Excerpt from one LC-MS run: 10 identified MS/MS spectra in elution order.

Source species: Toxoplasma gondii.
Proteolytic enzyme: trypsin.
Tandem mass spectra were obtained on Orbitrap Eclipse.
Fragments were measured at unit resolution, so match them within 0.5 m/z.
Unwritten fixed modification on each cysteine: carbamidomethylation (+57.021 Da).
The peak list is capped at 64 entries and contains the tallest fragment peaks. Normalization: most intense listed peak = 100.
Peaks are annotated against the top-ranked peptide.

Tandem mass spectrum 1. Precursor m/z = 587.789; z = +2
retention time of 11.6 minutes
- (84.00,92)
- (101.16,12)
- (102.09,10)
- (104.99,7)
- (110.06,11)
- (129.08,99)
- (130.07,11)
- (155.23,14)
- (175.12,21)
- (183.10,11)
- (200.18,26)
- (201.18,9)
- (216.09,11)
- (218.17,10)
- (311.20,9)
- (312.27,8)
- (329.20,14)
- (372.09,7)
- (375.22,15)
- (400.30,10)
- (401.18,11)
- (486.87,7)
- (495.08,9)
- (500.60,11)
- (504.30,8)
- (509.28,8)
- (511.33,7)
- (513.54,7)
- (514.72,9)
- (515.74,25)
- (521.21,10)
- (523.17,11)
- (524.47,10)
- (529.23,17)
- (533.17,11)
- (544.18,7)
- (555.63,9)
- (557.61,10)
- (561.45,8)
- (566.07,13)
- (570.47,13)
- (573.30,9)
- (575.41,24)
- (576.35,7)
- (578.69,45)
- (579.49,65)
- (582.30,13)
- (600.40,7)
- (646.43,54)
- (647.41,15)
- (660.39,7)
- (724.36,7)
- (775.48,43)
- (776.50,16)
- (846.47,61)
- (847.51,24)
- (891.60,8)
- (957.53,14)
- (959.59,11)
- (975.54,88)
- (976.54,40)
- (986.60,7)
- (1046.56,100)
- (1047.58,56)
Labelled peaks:
| m/z | ion |
|---|---|
| 175.12 | y1 +R |
| 375.22 | y3 +AE |
| 504.30 | y4 +E |
| 575.41 | y5 +A |
| 646.43 | y6 +A |
| 775.48 | y7 +E |
| 846.47 | y8 +A |
| 975.54 | y9 +E |
| 1046.56 | y10 +A |
| 200.18 | b2 +KA |
| 329.20 | b3 +E |
| 400.30 | b4 +A |
| 529.23 | b5 +E |
| 600.40 | b6 +A |
| 957.53 | y9-18 |
| 183.10 | b2-17 |
| 311.20 | b3-18 |
| 511.33 | b5-18 |
| 582.30 | b6-18 |
| 101.16 | a1 |
| 578.69 | parent-18^2 |
| 576.35 | y5 isotope |
| 647.41 | y6 isotope |
| 776.50 | y7 isotope |
| 847.51 | y8 isotope |
| 976.54 | y9 isotope |
| 1047.58 | y10 isotope |
Proposed peptides:
1. KAEAEAAEAER	firm, 99%
Matched intensity: 56% | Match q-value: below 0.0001 | Protein match: GAP45 (TGME49_223940, S8GEQ1) | Measured neutral mass: 1173.563 Da | Order taken from the database: A9-E10

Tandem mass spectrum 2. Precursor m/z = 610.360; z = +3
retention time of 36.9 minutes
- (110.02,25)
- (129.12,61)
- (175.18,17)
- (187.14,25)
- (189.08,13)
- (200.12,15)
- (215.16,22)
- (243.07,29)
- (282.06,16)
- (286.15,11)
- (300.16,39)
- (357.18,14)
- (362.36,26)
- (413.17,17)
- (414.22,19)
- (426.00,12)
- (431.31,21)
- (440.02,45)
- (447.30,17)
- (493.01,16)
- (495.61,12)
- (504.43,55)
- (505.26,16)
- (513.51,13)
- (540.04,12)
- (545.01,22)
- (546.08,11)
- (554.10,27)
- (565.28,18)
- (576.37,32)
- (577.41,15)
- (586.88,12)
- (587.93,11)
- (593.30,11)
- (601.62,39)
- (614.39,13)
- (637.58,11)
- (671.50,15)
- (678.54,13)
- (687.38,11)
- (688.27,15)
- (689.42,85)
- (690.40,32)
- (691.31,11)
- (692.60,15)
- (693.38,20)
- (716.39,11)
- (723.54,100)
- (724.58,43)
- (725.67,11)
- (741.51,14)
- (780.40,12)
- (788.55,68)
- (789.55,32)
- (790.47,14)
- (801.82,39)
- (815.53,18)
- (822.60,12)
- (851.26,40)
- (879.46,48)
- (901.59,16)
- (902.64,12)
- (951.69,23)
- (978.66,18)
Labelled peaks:
| m/z | ion |
|---|---|
| 175.18 | y1 +R |
| 513.51 | y4 +IKP |
| 723.54 | y6 +PI |
| 822.60 | y7 +V |
| 951.69 | y8 +E |
| 687.38 | y12^2 |
| 801.82 | y14^2 +EV |
| 851.26 | y15^2 +V |
| 357.18 | b3 +KVE |
| 741.51 | b7 |
| 440.02 | b8^2 +H |
| 504.43 | b9^2 +E |
| 554.10 | b10^2 +V |
| 200.12 | a2 |
| 362.36 | y6^2 or b7-18^2 |
| 545.01 | y9^2 or b10-18^2 |
| 110.02 | H immonium |
| 724.58 | y6 isotope |
Proposed peptides:
1. KVEVEGVHEVPIIKPR	firm, 99%
Matched intensity: 35% | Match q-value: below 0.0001 | Protein match: Alveolin domain containing intermediate filament IMC12 (IMC12, A0A125YQN0) | Measured neutral mass: 1828.058 Da | Order taken from the database: E5-V7, P11-I12, I13-P15

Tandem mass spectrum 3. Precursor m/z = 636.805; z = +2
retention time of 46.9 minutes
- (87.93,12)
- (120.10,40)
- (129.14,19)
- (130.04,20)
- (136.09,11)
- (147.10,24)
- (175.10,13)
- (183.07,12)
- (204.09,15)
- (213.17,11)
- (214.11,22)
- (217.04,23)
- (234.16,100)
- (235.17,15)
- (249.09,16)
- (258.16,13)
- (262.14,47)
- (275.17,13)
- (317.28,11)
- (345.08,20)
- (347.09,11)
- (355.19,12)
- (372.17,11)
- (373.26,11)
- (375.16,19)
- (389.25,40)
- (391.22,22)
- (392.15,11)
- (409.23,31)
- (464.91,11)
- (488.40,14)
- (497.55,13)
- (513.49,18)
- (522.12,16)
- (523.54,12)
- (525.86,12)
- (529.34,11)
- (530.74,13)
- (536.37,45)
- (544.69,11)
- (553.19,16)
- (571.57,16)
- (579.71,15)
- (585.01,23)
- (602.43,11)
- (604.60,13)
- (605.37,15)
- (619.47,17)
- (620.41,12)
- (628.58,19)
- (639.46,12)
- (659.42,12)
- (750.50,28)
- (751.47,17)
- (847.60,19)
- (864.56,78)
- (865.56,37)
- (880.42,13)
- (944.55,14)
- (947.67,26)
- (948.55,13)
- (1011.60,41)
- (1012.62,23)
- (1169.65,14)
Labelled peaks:
| m/z | ion |
|---|---|
| 147.10 | y1 +K |
| 275.17 | y2 +Q |
| 389.25 | y3 +N |
| 536.37 | y4 +F |
| 750.50 | y6 +LT |
| 864.56 | y7 +N |
| 1011.60 | y8 +M(+15.99) |
| 262.14 | b2 +NF |
| 409.23 | b3 +M(+15.99) |
| 129.14 | y1-18 |
| 391.22 | b3-18 |
| 234.16 | a2 |
| 120.10 | F immonium |
| 751.47 | y6 isotope |
| 865.56 | y7 isotope |
| 1012.62 | y8 isotope |
Proposed peptides:
1. NFM(+15.99)NLTFNQK	firm, 99%
Matched intensity: 46% | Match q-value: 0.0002 | Protein match: IMC sub-compartment protein ISP3 (ISP3, A0A125YUT6) | Measured neutral mass: 1271.595 Da | Order taken from the database: N1-F2, L5-T6

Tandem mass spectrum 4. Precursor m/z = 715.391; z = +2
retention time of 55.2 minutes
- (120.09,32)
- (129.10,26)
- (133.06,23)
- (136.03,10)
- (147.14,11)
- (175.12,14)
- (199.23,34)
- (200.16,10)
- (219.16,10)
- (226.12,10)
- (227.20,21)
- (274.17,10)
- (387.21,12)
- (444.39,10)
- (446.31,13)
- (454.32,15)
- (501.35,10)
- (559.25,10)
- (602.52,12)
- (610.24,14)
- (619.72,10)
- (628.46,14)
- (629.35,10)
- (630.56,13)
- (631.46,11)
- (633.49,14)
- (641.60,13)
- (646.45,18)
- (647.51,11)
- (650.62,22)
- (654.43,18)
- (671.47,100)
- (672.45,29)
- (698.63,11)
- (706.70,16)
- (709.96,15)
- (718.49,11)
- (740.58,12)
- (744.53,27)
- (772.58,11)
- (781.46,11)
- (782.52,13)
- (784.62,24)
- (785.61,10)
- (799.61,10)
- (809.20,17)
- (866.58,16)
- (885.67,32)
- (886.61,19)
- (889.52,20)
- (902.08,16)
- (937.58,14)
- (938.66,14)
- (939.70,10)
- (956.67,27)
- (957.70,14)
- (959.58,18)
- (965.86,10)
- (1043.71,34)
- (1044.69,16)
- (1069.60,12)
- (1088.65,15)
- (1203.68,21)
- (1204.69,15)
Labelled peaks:
| m/z | ion |
|---|---|
| 147.14 | y1 +K |
| 671.47 | y6 |
| 784.62 | y7 +L |
| 885.67 | y8 +T |
| 956.67 | y9 +A |
| 1043.71 | y10 +S |
| 1203.68 | y11 +C |
| 602.52 | y11^2 |
| 227.20 | b2 +LL |
| 387.21 | b3 +C |
| 646.45 | b6 +SAT |
| 654.43 | y6-17 |
| 628.46 | b6-18 |
| 199.23 | a2 |
| 446.31 | y4 or a4 |
| 706.70 | parent-18^2 |
| 672.45 | y6 isotope |
| 785.61 | y7 isotope |
| 886.61 | y8 isotope |
| 957.70 | y9 isotope |
| 1044.69 | y10 isotope |
| 1204.69 | y11 isotope |
Proposed peptides:
1. LLCSATLPQVEAK	firm, 99%
Matched intensity: 46% | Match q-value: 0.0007 | Protein match: Transmembrane protein (TGME49_225330, S8G5S4) | Measured neutral mass: 1428.767 Da | Order taken from the database: P8-A12

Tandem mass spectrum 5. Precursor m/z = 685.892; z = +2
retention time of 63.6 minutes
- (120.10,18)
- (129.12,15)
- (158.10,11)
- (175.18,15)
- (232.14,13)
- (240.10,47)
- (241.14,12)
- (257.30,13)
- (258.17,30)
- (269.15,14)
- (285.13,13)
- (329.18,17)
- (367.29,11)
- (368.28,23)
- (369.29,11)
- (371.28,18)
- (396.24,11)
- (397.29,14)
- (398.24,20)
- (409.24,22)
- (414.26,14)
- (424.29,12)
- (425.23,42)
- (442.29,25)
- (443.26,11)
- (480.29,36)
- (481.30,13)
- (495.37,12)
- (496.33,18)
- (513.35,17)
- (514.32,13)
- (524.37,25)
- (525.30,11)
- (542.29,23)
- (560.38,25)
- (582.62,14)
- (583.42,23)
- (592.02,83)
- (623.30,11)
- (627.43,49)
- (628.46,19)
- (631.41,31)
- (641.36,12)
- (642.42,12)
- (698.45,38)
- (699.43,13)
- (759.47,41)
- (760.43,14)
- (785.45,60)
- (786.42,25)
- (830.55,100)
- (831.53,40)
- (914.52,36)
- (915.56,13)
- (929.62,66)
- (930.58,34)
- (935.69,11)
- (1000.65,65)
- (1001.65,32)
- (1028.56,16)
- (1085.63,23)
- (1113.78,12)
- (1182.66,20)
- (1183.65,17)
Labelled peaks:
| m/z | ion |
|---|---|
| 175.18 | y1 +R |
| 232.14 | y2 +G |
| 560.38 | y5 +SQL |
| 631.41 | y6 +A |
| 759.47 | y7 +Q |
| 830.55 | y8 +A |
| 929.62 | y9 +V |
| 1000.65 | y10 +A |
| 1113.78 | y11 +L |
| 258.17 | b3 +GSL |
| 371.28 | b4 +L |
| 442.29 | b5 +A |
| 158.10 | y1-17 |
| 240.10 | b3-18 |
| 424.29 | b5-18 |
| 414.26 | a5 |
| 513.35 | a6 |
| 760.43 | y7 isotope |
| 831.53 | y8 isotope |
| 930.58 | y9 isotope |
| 1001.65 | y10 isotope |
Proposed peptides:
1. GSLLAVAQASQLGR	firm, 99%
Matched intensity: 42% | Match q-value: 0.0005 | Protein match: Adaptin c-terminal domain-containing protein (TGME49_272600, S8F1V8) | Measured neutral mass: 1369.769 Da | Order taken from the database: G1-L3, S10-L12

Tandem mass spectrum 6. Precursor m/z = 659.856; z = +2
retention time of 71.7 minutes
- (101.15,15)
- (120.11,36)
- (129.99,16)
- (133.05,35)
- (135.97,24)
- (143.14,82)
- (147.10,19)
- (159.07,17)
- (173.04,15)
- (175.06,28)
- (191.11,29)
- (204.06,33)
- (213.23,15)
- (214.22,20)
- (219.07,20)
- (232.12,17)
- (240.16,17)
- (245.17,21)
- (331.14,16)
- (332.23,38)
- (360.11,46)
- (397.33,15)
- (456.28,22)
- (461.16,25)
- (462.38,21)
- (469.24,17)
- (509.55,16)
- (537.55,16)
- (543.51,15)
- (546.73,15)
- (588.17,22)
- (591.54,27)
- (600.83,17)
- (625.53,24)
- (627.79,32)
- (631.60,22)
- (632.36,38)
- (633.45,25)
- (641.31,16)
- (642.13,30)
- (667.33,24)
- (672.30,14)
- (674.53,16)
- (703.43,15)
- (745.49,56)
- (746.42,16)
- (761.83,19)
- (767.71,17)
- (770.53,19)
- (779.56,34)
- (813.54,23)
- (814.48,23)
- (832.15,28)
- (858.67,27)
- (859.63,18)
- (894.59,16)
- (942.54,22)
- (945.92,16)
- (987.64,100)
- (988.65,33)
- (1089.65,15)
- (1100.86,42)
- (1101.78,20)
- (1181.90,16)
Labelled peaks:
| m/z | ion |
|---|---|
| 175.06 | y1 +R |
| 632.36 | y5 |
| 745.49 | y6 +L |
| 858.67 | y7 +L |
| 987.64 | y8 +E |
| 1100.86 | y9 +I |
| 219.07 | b2 +M(+15.99)A |
| 332.23 | b3 +I |
| 461.16 | b4 +E |
| 120.11 | a1 |
| 191.11 | a2 |
| 746.42 | y6 isotope |
| 859.63 | y7 isotope |
| 988.65 | y8 isotope |
| 1101.78 | y9 isotope |
Proposed peptides:
1. M(+15.99)AIELLQDTLR	firm, 99%
Matched intensity: 33% | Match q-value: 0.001 | Protein match: Transmembrane protein (TGME49_305270, S8GG18) | Measured neutral mass: 1317.697 Da | Order taken from the database: M1-A2, Q7-L10

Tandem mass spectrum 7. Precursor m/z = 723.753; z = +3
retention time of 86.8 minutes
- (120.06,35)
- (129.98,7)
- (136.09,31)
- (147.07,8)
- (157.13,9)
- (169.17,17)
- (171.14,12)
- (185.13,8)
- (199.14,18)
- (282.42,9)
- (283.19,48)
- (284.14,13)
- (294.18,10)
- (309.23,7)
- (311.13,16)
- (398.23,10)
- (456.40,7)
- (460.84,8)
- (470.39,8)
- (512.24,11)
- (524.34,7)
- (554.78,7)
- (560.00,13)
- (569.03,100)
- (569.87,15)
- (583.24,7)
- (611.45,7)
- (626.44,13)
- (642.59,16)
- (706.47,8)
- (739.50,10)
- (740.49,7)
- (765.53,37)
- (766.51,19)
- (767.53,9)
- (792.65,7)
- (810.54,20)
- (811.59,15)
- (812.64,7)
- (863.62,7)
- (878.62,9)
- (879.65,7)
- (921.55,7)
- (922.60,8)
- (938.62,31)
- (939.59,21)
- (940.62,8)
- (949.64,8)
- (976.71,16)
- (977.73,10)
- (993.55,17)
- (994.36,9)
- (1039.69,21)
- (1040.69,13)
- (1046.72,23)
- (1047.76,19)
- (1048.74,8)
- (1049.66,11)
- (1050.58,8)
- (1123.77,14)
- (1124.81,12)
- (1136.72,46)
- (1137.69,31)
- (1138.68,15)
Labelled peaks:
| m/z | ion |
|---|---|
| 147.07 | y1 +K |
| 765.53 | y7 |
| 878.62 | y8 +L |
| 949.64 | y9 +A |
| 1046.72 | y10 +P |
| 993.55 | y18^2 |
| 1049.66 | y19^2 +L |
| 185.13 | b2 +AL |
| 282.42 | b3 +P |
| 863.62 | b8 |
| 976.71 | b9 +L |
| 1123.77 | b10 +F |
| 921.55 | b18-18^2 |
| 157.13 | a2 |
| 120.06 | F immonium |
| 136.09 | Y immonium |
| 766.51 | y7 isotope |
| 977.73 | b9 isotope |
| 1047.76 | y10 isotope |
| 1124.81 | b10 isotope |
Proposed peptides:
1. ALPNRPLTLFPALPASSLYK	firm, 99%
Matched intensity: 31% | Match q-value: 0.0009 | Protein match: Transmembrane protein (TGME49_272370, S8F1T1) | Measured neutral mass: 2168.237 Da | Order taken from the database: N4-T8, P14-Y19

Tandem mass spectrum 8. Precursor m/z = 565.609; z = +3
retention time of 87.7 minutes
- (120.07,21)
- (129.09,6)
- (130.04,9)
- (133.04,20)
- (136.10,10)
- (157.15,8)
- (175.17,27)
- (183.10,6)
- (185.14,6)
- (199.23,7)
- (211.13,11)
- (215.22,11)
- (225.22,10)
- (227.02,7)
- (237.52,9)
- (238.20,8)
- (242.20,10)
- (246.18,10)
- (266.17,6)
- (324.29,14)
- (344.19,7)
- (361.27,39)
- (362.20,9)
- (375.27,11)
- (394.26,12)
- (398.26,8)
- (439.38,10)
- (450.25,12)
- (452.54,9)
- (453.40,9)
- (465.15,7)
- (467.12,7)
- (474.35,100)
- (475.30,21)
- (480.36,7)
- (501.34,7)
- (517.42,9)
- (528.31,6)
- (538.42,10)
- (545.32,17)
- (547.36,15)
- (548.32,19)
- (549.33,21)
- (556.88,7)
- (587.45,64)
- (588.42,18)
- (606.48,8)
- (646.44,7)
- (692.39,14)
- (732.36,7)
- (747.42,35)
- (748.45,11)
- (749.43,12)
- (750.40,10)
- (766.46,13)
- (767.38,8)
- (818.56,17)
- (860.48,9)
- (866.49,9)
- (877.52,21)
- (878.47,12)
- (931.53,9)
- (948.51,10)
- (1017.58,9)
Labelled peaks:
| m/z | ion |
|---|---|
| 175.17 | y1 +R |
| 361.27 | y3 +AD |
| 474.35 | y4 +I |
| 587.45 | y5 +I |
| 747.42 | y6 +C |
| 818.56 | y7 +A |
| 545.32 | b4 |
| 692.39 | b5 +F |
| 749.43 | b6 +G |
| 877.52 | b7 +Q |
| 439.38 | b7^2 |
| 948.51 | b8 +A |
| 157.15 | y1-18 |
| 344.19 | y3-17 |
| 528.31 | b4-17 |
| 732.36 | b6-17 |
| 860.48 | b7-17 |
| 931.53 | b8-17 |
| 120.07 | F immonium |
| 362.20 | y3 isotope |
| 475.30 | y4 isotope |
| 588.42 | y5 isotope |
| 748.45 | y6 isotope |
| 878.47 | b7 isotope |
Proposed peptides:
1. FPWNFGQACIIADR	firm, 99%
Matched intensity: 56% | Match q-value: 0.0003 | Protein match: ATP synthase subunit gamma, mitochondrial (TGME49_231910, A0A125YUH1) | Measured neutral mass: 1693.805 Da | Order taken from the database: F1-N4, A12-D13

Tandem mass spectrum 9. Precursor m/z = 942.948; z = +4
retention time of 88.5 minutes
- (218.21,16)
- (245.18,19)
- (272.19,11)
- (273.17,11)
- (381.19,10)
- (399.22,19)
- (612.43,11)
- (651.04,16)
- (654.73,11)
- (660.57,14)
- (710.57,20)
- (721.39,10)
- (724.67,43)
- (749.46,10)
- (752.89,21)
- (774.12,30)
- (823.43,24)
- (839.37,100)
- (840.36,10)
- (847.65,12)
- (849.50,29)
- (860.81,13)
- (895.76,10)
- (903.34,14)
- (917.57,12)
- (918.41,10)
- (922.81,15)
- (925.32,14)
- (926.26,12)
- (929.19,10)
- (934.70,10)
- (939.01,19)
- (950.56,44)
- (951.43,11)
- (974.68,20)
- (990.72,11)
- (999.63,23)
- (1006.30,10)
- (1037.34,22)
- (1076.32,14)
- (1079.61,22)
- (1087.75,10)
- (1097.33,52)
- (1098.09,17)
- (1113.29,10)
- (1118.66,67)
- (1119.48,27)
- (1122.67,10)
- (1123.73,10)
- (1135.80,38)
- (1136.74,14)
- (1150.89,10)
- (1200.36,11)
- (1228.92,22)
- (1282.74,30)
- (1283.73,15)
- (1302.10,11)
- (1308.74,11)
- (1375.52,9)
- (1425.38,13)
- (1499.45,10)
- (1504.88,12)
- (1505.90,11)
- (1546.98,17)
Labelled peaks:
| m/z | ion |
|---|---|
| 272.19 | y2 +PR |
| 612.43 | y5 +QVI |
| 749.46 | y6 +H |
| 1122.67 | y9 +EDE |
| 1308.74 | y10 +W |
| 1504.88 | y12 +PV |
| 752.89 | y12^2 |
| 1302.10 | y20^2 |
| 1375.52 | y21^2 +M(+15.99) |
| 950.56 | y22^3 +V |
| 1118.66 | y26^3 |
| 774.12 | b9 |
| 925.32 | b17^2 |
| 1135.80 | y18-18^2 |
| 399.22 | b6-18 |
| 903.34 | b10-18 |
| 1505.90 | y12 isotope |
Proposed peptides:
1. GSGAGSPM(+15.99)LFVM(+15.99)QWDRPTWQPVWEDEHQVIPR	good, 90%
Matched intensity: 29% | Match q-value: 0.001 | Protein match: Transmembrane protein (TGME49_229920, A0A125YS26) | Measured neutral mass: 3767.763 Da | Order taken from the database: G1-S6, P7-L9, Q13-P17, T18-Q20, P21-V22, E24-E26, Q28-I30, P31-R32

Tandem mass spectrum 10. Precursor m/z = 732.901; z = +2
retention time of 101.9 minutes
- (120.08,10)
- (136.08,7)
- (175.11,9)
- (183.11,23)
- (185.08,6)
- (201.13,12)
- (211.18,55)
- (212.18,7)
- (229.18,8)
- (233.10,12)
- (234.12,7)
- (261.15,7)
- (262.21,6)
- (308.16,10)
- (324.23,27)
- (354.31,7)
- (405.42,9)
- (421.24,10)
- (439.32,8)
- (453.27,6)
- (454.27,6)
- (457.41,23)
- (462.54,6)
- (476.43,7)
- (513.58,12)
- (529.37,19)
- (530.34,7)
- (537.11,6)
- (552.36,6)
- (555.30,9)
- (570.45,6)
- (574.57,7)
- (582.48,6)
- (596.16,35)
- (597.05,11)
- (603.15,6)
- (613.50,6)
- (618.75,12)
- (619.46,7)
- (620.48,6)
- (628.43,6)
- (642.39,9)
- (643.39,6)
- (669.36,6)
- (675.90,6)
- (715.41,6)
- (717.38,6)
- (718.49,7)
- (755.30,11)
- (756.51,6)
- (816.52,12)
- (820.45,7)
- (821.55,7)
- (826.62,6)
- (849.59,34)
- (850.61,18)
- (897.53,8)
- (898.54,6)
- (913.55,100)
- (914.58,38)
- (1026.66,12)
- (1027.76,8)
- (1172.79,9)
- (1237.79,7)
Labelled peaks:
| m/z | ion |
|---|---|
| 175.11 | y1 +R |
| 582.48 | y4 +FM(+15.99)I |
| 669.36 | y5 +S |
| 816.52 | y6 +F |
| 913.55 | y7 +P |
| 457.41 | y7^2 |
| 1026.66 | y8 +L |
| 570.45 | y9^2 +L |
| 229.18 | b2 +EV |
| 439.32 | b4 +PL |
| 552.36 | b5 +L |
| 211.18 | b2-18 |
| 308.16 | b3-18 |
| 421.24 | b4-18 |
| 201.13 | a2 |
| 120.08 | F immonium |
| 914.58 | y7 isotope |
| 1027.76 | y8 isotope |
Proposed peptides:
1. EVPLLPFSFM(+15.99)IR	firm, 99%
Matched intensity: 43% | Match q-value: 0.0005 | Protein match: Pescadillo homolog (TGME49_239790, A0A125YHE3) | Measured neutral mass: 1463.787 Da | Order taken from the database: E1-V2, F9-I11